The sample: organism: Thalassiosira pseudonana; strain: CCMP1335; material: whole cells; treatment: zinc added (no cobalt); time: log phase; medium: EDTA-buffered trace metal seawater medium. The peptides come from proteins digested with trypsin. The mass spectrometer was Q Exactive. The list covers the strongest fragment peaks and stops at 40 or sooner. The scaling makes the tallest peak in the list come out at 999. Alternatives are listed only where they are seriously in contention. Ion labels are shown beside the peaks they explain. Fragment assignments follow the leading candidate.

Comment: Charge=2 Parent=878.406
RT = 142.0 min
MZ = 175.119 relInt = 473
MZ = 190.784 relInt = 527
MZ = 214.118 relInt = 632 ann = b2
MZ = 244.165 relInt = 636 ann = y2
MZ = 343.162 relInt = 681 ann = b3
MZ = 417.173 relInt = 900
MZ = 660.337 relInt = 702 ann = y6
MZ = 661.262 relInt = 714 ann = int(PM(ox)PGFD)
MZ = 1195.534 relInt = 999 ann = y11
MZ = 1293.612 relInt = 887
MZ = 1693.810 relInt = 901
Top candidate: VNEFASGFPM(ox)PGFDPK, probability 0.90
Mods: oxidation on M10; Chemical formula: C81H114N18O24S; Theoretical neutral mass: 1754.7974 Da; Intensity explained: 54%; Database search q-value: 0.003; Neutral mass: 1754.797 Da; Order not fixed by the main ion series: V1-N2, F4-A5, S6-M10, P11-D14, P15-K16